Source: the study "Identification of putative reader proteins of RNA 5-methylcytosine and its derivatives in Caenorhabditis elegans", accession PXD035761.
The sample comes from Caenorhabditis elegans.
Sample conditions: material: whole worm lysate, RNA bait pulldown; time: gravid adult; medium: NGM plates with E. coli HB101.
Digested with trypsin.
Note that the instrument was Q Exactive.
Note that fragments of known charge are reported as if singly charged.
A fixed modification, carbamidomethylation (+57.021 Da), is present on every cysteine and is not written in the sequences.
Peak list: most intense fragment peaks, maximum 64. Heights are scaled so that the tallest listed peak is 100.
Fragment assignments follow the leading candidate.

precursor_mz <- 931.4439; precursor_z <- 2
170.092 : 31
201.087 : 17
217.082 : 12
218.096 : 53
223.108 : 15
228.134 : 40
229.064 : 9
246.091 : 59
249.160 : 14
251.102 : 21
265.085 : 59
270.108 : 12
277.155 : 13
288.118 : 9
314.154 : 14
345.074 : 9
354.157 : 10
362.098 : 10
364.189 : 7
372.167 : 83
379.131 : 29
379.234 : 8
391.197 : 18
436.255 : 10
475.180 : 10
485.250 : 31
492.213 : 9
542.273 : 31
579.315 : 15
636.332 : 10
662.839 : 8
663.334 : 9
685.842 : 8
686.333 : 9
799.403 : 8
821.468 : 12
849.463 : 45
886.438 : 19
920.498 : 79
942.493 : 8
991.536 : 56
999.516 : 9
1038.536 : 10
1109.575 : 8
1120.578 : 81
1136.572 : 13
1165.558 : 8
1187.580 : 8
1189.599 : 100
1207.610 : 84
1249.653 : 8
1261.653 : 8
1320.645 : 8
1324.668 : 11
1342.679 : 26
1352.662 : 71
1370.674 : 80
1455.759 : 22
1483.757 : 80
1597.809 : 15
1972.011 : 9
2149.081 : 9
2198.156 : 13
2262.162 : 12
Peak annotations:
- 1189.599: b12-H2O
- 1207.610: b12
- 372.167: b3
- 1120.578: b11
- 1370.674: b13
- 1483.757: b14
- 920.498: b9
- 1352.662: b13-H2O
- 265.085: y2
- 246.091: internal NM
- 991.536: b10
- 218.096: internal NM-CO
- 849.463: b8
- 228.134: internal LN
- 485.250: b4
- 542.273: b5
- 379.131: y3
- 1342.679: a13
- 1455.759: a14
- 251.102: internal SY
- 391.197: internal YLN
- 201.087: internal AE
- 579.315: internal PPLAAE
- 223.108: internal SY-CO
- 1597.809: b15
- 249.160: internal YL-CO
- 277.155: internal YL
- 821.468: a8
- 270.108: internal AES-H2O
- 217.082: internal ES
- 354.157: b3-H2O
- 362.098: y3-NH3
- 492.213: y4
- 288.118: internal AES
- 379.234: internal PPLA
- 685.842: b13^2
- 799.403: b15^2
- 364.189: internal SYL
Interpretation: AYHIGPPLAAESYLNMD (0.99)
Modifications: none
Precursor mass error: +0.9 ppm
Backbone bonds with an ion: 11 of 16
Protein: Methylcrotonoyl-CoA carboxylase subunit alpha, mitochondrial (mccc-1, O45430)
Organism: Caenorhabditis elegans
Specificity: one end was not made by the enzyme